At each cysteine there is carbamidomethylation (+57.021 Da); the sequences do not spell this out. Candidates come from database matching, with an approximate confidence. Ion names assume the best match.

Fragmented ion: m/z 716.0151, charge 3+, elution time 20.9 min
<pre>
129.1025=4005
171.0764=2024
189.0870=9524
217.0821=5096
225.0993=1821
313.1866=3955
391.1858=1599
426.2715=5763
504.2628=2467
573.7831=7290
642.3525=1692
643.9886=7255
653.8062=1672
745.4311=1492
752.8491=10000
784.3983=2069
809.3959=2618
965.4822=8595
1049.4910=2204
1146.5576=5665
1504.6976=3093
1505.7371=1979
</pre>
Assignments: 745.43 = y6; 1049.49 = y9; 1146.56 = y10; 573.78 = y10^2; 653.81 = y11^2; 1504.70 = y13; 752.85 = y13^2; 809.40 = y14^2; 965.48 = y17^2; 643.99 = y17^3; 217.08 = b2; 642.35 = b6; 189.09 = a2; 313.19 = internal PSK; 426.27 = internal PSKL
Peptide candidates:
1. SEPSKLPTCPGSCEEAKLR	0.90
Modified residues: only the fixed ones
Precursor mass error: +1.9 ppm
Intensity explained: 83%
Protein match: Thyroglobulin (TG, P01266)
Position in protein: 913-931
Order not shown by the fragments: S1-E2, P3-K5, P7-T8, G11-C13, E14-R19

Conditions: organism=Homo sapiens. The protein sample was treated with trypsin for digestion. Ions fragmented via HCD.